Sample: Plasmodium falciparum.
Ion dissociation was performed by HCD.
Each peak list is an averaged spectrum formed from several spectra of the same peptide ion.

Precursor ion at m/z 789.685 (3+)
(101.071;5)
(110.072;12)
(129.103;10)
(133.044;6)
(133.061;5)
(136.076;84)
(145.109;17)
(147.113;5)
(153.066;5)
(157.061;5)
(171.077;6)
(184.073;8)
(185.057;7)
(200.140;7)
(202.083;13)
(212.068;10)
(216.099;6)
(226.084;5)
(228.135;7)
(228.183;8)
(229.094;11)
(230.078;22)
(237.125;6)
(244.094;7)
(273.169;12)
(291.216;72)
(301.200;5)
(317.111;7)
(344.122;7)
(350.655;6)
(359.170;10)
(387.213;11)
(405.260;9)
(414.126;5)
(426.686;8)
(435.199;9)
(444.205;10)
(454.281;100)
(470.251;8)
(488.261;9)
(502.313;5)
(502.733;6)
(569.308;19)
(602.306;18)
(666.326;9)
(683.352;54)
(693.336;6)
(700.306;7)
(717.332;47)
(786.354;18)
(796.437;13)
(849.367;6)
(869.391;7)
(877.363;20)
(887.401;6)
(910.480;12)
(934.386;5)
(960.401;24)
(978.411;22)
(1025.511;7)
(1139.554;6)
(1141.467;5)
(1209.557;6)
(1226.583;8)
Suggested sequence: [iTRAQ4plex]-QNTNDC[Carbamidomethyl]TYSNDNINDYK[iTRAQ4plex] - 99%
Chemical formula: C91[13C]6H147N27[15N]2O38S
Share of listed intensity explained: 76%
Bond coverage: 16 of 16
Residues the ladder does not order: none
Annotated peaks:
454.281	y2
136.076	immonium Y
291.216	y1
683.352	y4
717.332	b5
960.401	b7-H2O
230.078	internal-ND
978.411	b7
877.363	b6
569.308	y3
602.306	b4
145.109	cleaved tag
202.083	internal-SN
796.437	y5
910.480	y6
273.169	b1
387.213	b2
666.326	y4-NH3
488.261	b3
470.251	b3-H2O
1226.583	y9
184.073	internal-SN-H2O
1025.511	y7
317.111	internal-SND
228.135	internal-NI
200.140	internal-NI-CO
344.122	internal-NDN
700.306	b5-NH3
216.099	internal-NT
1139.554	y8
133.044	immonium C(cam)
849.367	a6
1209.557	y9-NH3
1141.467	b8
101.071	immonium Q